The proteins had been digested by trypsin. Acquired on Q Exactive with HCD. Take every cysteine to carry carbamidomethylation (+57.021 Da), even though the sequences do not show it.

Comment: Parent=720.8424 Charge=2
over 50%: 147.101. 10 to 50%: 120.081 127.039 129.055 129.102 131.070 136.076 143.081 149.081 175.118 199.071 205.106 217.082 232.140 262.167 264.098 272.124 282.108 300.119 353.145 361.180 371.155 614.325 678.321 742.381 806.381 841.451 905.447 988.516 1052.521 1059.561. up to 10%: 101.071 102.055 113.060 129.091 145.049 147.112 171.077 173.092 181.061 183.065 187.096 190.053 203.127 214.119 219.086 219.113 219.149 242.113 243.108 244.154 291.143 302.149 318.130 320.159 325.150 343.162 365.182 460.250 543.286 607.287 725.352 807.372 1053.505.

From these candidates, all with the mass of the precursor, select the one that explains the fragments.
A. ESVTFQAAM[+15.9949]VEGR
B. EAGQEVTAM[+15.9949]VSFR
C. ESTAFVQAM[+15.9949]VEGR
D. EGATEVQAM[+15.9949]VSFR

The answer is C. Compare the matched b and y ions: 7 for A, 1 for B, 11 for C and 1 for D.

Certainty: 99%
Ions assigned:
* 101.071 = imm Q
* 102.055 = a1
* 120.081 = imm F
* 175.118 = y1
* 199.071 = b2-H2O
* 217.082 = b2
* 232.140 = y2
* 300.119 = b3-H2O
* 302.149 = int(TAF-H2O)
* 318.130 = b3
* 320.159 = int(TAF)
* 361.180 = y3
* 371.155 = b4-H2O
* 460.250 = y4
* 543.286 = y5-CH4SO
* 607.287 = y5
* 614.325 = y6-CH4SO
* 678.321 = y6
* 742.381 = y7-CH4SO
* 806.381 = y7
* 841.451 = y8-CH4SO
* 905.447 = y8
* 988.516 = y9-CH4SO
* 1052.521 = y9
* 1059.561 = y10-CH4SO